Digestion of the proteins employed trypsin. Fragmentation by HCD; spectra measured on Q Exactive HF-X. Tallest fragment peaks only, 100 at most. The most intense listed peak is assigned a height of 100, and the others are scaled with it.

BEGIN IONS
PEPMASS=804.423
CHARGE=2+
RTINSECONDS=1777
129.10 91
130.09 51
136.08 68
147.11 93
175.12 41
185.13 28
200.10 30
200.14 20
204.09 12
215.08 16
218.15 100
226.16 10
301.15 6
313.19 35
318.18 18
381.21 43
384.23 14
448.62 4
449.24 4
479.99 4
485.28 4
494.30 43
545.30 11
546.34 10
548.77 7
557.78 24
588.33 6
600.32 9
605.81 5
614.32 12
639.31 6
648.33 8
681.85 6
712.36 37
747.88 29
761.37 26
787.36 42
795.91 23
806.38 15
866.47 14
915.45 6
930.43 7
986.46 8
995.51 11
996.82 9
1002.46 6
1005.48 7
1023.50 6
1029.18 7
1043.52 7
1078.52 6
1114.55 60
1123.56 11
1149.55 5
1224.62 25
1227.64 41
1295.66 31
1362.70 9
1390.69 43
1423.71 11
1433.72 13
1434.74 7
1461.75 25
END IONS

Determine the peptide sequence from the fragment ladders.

Precursor m/z = 804.423, charge = 2+, neutral mass = 1606.831 Da.

y fragments, read from the C-terminus, starting with one water and one proton (19.018):
y1 147.11: +128.09 = K
y2 218.15: +71.04 = A
y3 381.21: +163.06 = Y
y4 494.30: +113.09 = L/I
y(n) 866.47: +372.17 = tentatively W + W
y(n) 995.51: +129.04 = E
y(n) 1123.56: +128.05 = Q
y(n) 1224.62: +101.06 = T
y(n) 1295.66: +71.04 = A
y(n) 1423.71: +128.05 = Q
The gap from the last y ion to the whole peptide (MH+) is 184.13, which corresponds to a gap, perhaps A + L/I

b series | from N-terminus | start H+ (1.007):
b2 185.13: +184.12 = a gap, perhaps A + L/I
b3 313.19: +128.06 = Q
b4 384.23: +71.04 = A
b(n) 1114.55: +730.32 = unidentified residues
b(n) 1227.64: +113.09 = L/I
b(n) 1390.69: +163.05 = Y
b(n) 1461.75: +71.06 = A
Gap from the last b ion to MH+ - H2O: 128.08 = K

The steps fix (184.12 Da)QATQE(372.17 Da)LYAK, where a mass stands for residues that they leave open. Each L may be isoleucine.

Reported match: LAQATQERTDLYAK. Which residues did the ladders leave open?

184.12 = LA (calculated 184.121)
372.17 = RTD (calculated 372.176)
Peptide mass: 1606.831 Da (calculated).

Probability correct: 99%
Labelled peaks:
- 129.10: y1-H2O
- 130.09: y1-NH3
- 136.08: imm Y
- 147.11: y1
- 185.13: b2
- 200.10: int AQ
- 200.14: y2-H2O
- 218.15: y2
- 301.15: int QAT
- 313.19: b3
- 381.21: y3
- 384.23: b4
- 494.30: y4
- 548.77: b10-H2O^2+
- 557.78: b10^2+
- 614.32: b11^2+
- 648.33: y11^2+
- 712.36: y12^2+
- 747.88: y13^2+
- 795.91: parent-NH3^2+
- 866.47: y7
- 995.51: y8
- 1114.55: b10
- 1123.56: y9
- 1224.62: y10
- 1227.64: b11
- 1295.66: y11
- 1362.70: a12
- 1390.69: b12
- 1423.71: y12
- 1461.75: b13